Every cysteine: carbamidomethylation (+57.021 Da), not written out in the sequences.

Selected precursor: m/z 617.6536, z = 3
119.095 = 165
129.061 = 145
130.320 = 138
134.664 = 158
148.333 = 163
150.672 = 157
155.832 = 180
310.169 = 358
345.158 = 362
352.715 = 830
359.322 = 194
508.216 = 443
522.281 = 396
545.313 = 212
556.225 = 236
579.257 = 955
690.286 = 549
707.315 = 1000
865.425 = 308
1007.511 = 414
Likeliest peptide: KKLQEMVSSIQASMDR
Match confidence: 60%
Other possibilities: anything else 40%
Peak labels:
707.315	y6
579.257	y5
690.286	y6-NH3
508.216	y4
345.158	y6-H2O(2+)

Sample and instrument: The sample under study is from Homo sapiens. Conditions of this sample: strain: HAP1; material: cells; genotype: ADO knockout, transfected with JUNB-FLAG plasmid; health: chronic myelogenous leukemia derived cell line; treatment: non-targeting control siRNA; dose: 25 nM siRNA; medium: IMDM; extract: JUNB-FLAG immunoprecipitation (Flag-Trap), Arg-C digest. Setup: Orbitrap Eclipse, HCD.